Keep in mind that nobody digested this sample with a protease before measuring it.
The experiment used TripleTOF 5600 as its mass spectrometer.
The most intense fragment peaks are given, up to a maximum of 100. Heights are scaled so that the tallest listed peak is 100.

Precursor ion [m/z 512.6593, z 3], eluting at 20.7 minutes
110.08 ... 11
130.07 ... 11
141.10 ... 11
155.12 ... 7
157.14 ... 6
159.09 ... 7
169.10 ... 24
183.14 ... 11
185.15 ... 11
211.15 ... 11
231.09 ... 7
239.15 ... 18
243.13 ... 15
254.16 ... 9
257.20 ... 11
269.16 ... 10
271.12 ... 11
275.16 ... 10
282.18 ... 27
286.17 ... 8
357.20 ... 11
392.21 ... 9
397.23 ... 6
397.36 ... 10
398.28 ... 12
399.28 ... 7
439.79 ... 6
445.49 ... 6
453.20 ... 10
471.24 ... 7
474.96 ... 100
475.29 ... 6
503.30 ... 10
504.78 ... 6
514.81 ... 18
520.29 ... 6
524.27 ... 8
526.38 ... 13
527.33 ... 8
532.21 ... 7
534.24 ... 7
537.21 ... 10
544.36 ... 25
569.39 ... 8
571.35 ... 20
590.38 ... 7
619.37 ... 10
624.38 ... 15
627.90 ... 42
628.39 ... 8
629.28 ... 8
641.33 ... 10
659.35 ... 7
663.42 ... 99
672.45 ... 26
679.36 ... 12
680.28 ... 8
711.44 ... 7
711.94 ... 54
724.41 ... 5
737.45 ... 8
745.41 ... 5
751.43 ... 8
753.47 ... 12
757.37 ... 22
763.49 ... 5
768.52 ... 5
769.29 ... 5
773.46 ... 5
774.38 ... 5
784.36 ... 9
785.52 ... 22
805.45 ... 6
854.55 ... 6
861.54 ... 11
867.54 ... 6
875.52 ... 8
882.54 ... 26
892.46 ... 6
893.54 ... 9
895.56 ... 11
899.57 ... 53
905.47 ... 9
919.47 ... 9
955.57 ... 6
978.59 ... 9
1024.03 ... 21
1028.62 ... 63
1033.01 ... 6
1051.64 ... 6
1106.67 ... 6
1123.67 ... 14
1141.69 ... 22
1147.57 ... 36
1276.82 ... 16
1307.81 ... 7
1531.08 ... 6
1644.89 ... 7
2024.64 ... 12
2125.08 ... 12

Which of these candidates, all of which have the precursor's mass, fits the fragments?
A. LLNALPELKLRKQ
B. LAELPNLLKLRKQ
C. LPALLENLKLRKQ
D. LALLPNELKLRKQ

Which one? C, LPALLENLKLRKQ. b and y ion matches: 6 for A, 6 for B, 15 for C and 8 for D.

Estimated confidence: 0.99
Annotated peaks: 211.15 (b2+), 243.13 (int LE), 275.16 (y2+), 282.18 (b3+), 398.28 (int KLR), 474.96 (y12+++), 475.29 (y12+++ isotope), 514.81 (y8++), 526.38 (int KLRK), 527.33 (y4-NH3+), 544.36 (y4+), 571.35 (y9++), 619.37 (b6-H2O+), 627.90 (y10++), 628.39 (y10++ isotope), 663.42 (y11++), 672.45 (y5+), 711.94 (y12++), 751.43 (b7+), 768.52 (y6-NH3+), 785.52 (y6+), 882.54 (y7-NH3+), 899.57 (y7+), 1028.62 (y8+), 1123.67 (y9-H2O+), 1141.69 (y9+), 1307.81 (y11-H2O+)